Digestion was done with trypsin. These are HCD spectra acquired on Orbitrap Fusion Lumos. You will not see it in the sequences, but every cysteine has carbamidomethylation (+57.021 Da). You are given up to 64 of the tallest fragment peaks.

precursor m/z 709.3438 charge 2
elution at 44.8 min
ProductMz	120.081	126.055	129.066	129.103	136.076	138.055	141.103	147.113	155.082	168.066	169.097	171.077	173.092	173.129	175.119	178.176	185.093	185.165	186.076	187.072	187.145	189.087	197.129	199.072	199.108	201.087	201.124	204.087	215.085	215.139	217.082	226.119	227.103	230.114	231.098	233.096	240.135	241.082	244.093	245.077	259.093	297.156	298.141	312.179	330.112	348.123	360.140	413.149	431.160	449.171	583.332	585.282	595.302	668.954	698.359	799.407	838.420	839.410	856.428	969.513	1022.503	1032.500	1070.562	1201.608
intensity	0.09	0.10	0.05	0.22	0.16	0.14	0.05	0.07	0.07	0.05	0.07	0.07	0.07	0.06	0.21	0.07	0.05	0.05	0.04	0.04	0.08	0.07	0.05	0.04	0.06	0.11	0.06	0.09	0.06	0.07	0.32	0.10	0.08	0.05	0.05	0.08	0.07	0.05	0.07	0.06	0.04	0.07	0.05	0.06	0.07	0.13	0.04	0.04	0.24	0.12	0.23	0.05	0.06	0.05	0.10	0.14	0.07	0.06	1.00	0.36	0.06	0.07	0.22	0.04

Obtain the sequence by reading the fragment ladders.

Since the precursor at m/z 709.3438 has charge 2+, its neutral mass is 1416.673 Da.

Reading the y ions from the C-terminus, with water plus a proton (19.018) as the start:
y1 175.119: +156.101 = R
y2 312.179: +137.060 = H
y? 583.332: +271.153 = a stretch that the mass alone does not identify
y? 698.359: +115.027 = D
y? 799.407: +101.048 = T
y? 856.428: +57.021 = G
y? 969.513: +113.085 = L/I
y? 1070.562: +101.049 = T
y? 1201.608: +131.046 = M
Delta (MH+ - last y): 216.07 = a gap, perhaps D + T, or E + S

b series read N-terminus first; origin at a proton (1.007):
b2 217.082: +216.075 = a gap, perhaps D + T, or E + S
b3 348.123: +131.041 = M
b4 449.171: +101.048 = T

Putting the steps together: [216.075 Da]MTLGTD[271.153 Da]HR. This is not a full sequence. Mass does not tell L from I, so L stands for either.

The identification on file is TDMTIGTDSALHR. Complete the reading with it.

216.075 Da is TD, whose residues add up to 216.075.
271.153 Da is SAL, whose residues add up to 271.153.
Its calculated mass is 1416.667 Da, and the precursor gives 1416.673.

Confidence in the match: confident
Fragment matches: {"y1": 175.119, "int. TI-CO": 187.145, "a2": 189.087, "int. TI-H2O": 197.129, "b2-H2O": 199.072, "int. MT-H2O": 215.085, "int. TI": 215.139, "b2": 217.082, "int. MT": 233.096, "y2": 312.179, "b3-H2O": 330.112, "b3": 348.123, "b4-H2O": 431.160, "b4": 449.171, "y5": 583.332, "y6": 698.359, "y7": 799.407, "y8-H2O": 838.420, "y8-NH3": 839.410, "y8": 856.428, "y9": 969.513, "y10": 1070.562, "y11": 1201.608}